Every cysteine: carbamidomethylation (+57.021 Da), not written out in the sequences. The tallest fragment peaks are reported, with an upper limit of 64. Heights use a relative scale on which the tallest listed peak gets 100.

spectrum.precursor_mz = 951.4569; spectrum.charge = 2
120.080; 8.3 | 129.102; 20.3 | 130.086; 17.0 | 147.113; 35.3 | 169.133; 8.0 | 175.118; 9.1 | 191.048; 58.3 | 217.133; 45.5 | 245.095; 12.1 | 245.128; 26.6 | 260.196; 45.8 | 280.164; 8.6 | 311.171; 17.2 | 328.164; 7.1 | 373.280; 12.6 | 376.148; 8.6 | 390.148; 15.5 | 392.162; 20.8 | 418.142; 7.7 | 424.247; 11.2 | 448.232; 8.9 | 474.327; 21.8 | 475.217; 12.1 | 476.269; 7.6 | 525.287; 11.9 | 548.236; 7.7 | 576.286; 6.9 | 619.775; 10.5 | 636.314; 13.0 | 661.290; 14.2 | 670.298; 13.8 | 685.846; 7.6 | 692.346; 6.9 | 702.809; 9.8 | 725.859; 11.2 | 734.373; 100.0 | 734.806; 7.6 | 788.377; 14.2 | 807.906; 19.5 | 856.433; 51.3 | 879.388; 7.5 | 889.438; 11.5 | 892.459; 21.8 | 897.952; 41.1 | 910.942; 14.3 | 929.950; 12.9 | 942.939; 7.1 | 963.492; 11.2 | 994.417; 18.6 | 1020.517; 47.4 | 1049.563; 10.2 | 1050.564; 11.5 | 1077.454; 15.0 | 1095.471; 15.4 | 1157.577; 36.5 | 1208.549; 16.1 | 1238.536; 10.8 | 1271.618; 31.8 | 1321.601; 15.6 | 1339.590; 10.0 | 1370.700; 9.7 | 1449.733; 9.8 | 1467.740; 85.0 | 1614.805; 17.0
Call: [Carbamyl]-M[Oxidation]PFPVNHGASSEDTLLK
Chance of being right: 99%
Mods: carbamylation on the N-terminus and oxidation on M1
Intensity explained: 65%
From protein: Ubiquitin carboxyl-terminal hydrolase isozyme L1 (UCHL1, P09936)
Location: 179-195
Protein's organism: Homo sapiens
Order not shown by the fragments: S10-D13
Assignments:
imm. F 120.080
y1-H2O 129.102
y1-NH3 130.086
y1 147.113
b1 191.048
int(PF-CO) 217.133
int(PF) 245.128
y2 260.196
int(PVN) 311.171
y3 373.280
int(PVNH) 448.232
y4 474.327
int(PVNHGA) 576.286
y12++ 636.314
y13++ 685.846
int(PFPVNH) 692.346
y14-NH3++ 725.859
y14++ 734.373
y15++ 807.906
y16++ 856.433
y8 892.459
parent-NH3++ 942.939
y9 963.492
y10 1020.517
y11 1157.577
y12 1271.618
y14-H2O 1449.733
y14 1467.740
y15 1614.805

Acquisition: Origin (species): Homo sapiens. Recorded for this sample: clinical group: histologically normal; time: fetal; material: testis; extract: basic reversed-phase peptide fractionation; method: basic reversed-phase fractionation, LTQ Orbitrap Elite; fraction: 11. Protease used: trypsin. MS2 fragmentation method: HCD.